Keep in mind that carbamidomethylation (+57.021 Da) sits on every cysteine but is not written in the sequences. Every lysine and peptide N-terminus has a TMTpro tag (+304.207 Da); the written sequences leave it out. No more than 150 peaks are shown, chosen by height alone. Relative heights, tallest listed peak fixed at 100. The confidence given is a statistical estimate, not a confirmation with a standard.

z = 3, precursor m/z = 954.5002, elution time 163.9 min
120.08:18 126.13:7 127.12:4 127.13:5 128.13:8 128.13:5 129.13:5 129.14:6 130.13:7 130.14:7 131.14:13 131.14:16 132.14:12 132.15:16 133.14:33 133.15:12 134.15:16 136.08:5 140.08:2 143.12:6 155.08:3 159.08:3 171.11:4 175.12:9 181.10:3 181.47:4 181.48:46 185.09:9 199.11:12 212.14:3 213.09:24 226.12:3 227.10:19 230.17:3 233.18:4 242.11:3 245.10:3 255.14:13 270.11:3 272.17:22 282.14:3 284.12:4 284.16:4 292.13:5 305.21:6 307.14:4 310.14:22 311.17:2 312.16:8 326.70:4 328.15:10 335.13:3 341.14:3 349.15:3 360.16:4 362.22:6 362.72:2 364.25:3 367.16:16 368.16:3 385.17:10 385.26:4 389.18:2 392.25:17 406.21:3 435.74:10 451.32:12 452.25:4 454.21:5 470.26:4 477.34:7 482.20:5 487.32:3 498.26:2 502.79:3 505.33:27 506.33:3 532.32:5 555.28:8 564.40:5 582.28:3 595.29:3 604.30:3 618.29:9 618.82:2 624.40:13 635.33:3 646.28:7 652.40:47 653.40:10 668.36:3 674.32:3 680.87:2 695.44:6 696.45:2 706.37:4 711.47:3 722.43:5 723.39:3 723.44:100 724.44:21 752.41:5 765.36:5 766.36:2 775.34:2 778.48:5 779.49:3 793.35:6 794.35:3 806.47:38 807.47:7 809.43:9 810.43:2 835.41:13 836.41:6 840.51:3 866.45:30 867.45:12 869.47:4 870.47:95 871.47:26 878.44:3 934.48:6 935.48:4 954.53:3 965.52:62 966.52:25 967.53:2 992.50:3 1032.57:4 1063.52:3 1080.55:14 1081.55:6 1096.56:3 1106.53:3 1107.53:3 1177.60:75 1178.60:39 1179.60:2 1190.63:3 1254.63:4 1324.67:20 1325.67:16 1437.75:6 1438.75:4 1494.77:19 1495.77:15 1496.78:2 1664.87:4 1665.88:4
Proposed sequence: SLFAM(+15.99)PETGIGLFPDVGGGYFLPR (prob. 0.99)
Modified residues: oxidation on M5 | Monoisotopic mass: 2860.4794 Da | Error: -0.2 ppm | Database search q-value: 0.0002 | Source protein: 3-hydroxyisobutyryl-CoA hydrolase, mitochondrial (Hibch, Q8QZS1) | Protein's organism: Mus musculus
Matched peaks: 120.08 = immonium F; 126.13 = reporter; 127.12 = reporter; 127.13 = reporter; 128.13 = reporter; 128.13 = reporter; 129.13 = reporter; 129.14 = reporter; 130.13 = reporter; 130.14 = reporter; 131.14 = reporter; 131.14 = reporter; 132.14 = reporter; 132.15 = reporter; 133.14 = reporter; 133.15 = reporter; 134.15 = reporter; 136.08 = immonium Y; 143.12 = int GI-28; 159.08 = int TG; 171.11 = int GI; 175.12 = y1; 185.09 = int PD-28; 199.11 = int PE-28; 213.09 = int PD; 227.10 = int PE; 245.10 = int M(+15.99)P; 255.14 = y2-17; 272.17 = y2; 305.21 = intact tag; 310.14 = int PET-18; 312.16 = int PDV; 328.15 = int PET; 335.13 = int GGGY; 360.16 = int FPD; 364.25 = a1; 368.16 = int GYF; 385.17 = int PETG; 385.26 = y3; 392.25 = b1; 477.34 = a2; 487.32 = b2-18; 498.26 = int PETGI; 505.33 = b2; 506.33 = b2 iso1; 532.32 = y4; 555.28 = int PETGIG; 624.40 = a3; 652.40 = b3; 653.40 = b3 iso1; 695.44 = a4; 696.45 = a4 iso1; 723.44 = b4; 724.44 = b4 iso1; 752.41 = y6; 806.47 = b5-64; 807.47 = b5-64 iso1; 809.43 = y7; 810.43 = y7 iso1; 866.45 = y8; 867.45 = y8 iso1; 870.47 = b5; 871.47 = b5 iso1; 965.52 = y9; 966.52 = y9 iso1; 967.53 = y9 iso2; 1032.57 = b7-64; 1063.52 = y10-17; 1080.55 = y10; 1081.55 = y10 iso1; 1096.56 = b7; 1177.60 = y11; 1178.60 = y11 iso1; 1179.60 = y11 iso2; 1190.63 = b9-64; 1254.63 = b9; 1324.67 = y12; 1325.67 = y12 iso1; 1437.75 = y13; 1438.75 = y13 iso1; 1494.77 = y14; 1495.77 = y14 iso1; 1496.78 = y14 iso2; 1664.87 = y16; 1665.88 = y16 iso1

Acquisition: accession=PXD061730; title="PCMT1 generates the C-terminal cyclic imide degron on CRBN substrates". Species listed for the study: Homo sapiens and Mus musculus. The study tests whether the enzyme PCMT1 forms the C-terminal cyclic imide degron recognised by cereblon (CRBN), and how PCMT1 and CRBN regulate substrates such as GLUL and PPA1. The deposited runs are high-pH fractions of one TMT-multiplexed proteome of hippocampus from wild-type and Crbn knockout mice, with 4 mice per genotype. Conditions of this sample: run type: fraction series; material: hippocampus; tmt channels: wild type and Crbn knockout mice (4 each); fraction: 10. Proteins were cut into peptides with trypsin. Instrument: Orbitrap Eclipse; fragmentation: HCD.